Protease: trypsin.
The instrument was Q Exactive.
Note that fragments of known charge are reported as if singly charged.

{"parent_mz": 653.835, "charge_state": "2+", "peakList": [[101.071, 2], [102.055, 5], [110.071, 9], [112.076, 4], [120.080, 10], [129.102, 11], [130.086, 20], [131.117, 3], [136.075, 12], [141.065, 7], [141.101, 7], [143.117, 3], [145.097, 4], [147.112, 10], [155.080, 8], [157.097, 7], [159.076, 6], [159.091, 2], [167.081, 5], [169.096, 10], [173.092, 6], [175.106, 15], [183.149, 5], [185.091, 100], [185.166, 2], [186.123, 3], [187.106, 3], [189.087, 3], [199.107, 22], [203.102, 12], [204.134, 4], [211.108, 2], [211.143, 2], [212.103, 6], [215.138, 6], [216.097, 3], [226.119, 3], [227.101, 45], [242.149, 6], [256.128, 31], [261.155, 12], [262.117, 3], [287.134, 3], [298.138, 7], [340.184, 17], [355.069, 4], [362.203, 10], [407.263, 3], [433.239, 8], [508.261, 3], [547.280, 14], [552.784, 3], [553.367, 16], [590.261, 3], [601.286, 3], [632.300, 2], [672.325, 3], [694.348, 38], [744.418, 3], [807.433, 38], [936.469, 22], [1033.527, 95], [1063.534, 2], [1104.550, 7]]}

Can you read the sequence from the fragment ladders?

In neutral form, the 2+ precursor at m/z 653.835 has a mass of 1305.655 Da.

y series, C-terminal end first, starting from the mass of water plus a proton (19.018):
y1 147.112: +128.094 = K
y2 204.134: +57.022 = G
y3 261.155: +57.021 = G
y4 362.203: +101.048 = T
y5 433.239: +71.036 = A
y6 547.280: +114.041 = N
y7 694.348: +147.068 = F
y8 807.433: +113.085 = L/I
y9 936.469: +129.036 = E
y10 1033.527: +97.058 = P
Interval from the last y ion to the full peptide (MH+): 273.14 = residues left unassigned

Sequence with mass gaps: <273.14>PELFNATGGK. Each L may be isoleucine.

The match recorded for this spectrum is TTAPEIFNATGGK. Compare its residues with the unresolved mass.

TTA accounts for the 273.14 gap (calc. 273.132).
Whole peptide: calculated 1305.656 Da, measured 1305.655.

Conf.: very high
Marked peaks: imm(E) = 102.055 | imm(F) = 120.080 | y1-H2O = 129.102 | y1-NH3 = 130.086 | internal TG-H2O = 141.065 | internal AP-CO = 141.101 | internal TA-CO = 145.097 | y1 = 147.112 | internal TA-H2O = 155.080 | internal TG = 159.076 | internal AP = 169.096 | internal TA = 173.092 | a2 = 175.106 | b2-H2O = 185.091 | y2-H2O = 186.123 | y2-NH3 = 187.106 | internal PE-CO = 199.107 | b2 = 203.102 | y2 = 204.134 | internal TGG = 216.097 | internal PE = 227.101 | b3-H2O = 256.128 | y3 = 261.155 | internal FN = 262.117 | internal NAT = 287.134 | internal APE = 298.138 | internal PEI = 340.184 | y4 = 362.203 | y5 = 433.239 | y10-H2O²⁺ = 508.261 | y6 = 547.280 | y11²⁺ = 552.784 | y7 = 694.348 | y8 = 807.433 | y9 = 936.469 | y10 = 1033.527